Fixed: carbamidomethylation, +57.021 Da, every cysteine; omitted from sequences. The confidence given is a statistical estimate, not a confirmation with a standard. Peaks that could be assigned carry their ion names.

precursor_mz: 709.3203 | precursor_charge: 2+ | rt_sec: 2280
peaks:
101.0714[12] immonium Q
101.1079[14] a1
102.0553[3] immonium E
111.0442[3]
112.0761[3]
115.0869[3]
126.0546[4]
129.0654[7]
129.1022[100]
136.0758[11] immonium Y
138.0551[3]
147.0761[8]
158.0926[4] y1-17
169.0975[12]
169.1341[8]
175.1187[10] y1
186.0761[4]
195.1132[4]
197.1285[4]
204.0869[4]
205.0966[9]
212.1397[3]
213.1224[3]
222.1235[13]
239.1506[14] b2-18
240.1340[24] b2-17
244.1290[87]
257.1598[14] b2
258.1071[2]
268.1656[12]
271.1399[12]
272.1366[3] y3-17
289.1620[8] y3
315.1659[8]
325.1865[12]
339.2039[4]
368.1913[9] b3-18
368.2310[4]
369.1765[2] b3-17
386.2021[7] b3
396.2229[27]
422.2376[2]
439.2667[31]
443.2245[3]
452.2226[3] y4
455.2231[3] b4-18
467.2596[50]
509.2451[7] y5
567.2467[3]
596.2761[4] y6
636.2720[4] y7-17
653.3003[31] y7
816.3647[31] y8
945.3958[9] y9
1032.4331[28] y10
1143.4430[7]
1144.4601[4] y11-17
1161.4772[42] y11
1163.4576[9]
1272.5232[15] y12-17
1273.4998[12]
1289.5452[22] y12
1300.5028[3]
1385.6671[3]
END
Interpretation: KQESEYGSGYGGR (0.99)
Molecular formula: C59H88N18O23; Share of listed intensity explained: 41%; Bond coverage: 11 of 12; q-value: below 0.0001; Neutral mass: 1416.626 Da

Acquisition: Species: Glycine max. The sample: material: leaf; setting: growth chamber, vermiculite; time: 28 days after planting. For digestion, trypsin was used. Acquired on Q Exactive HF.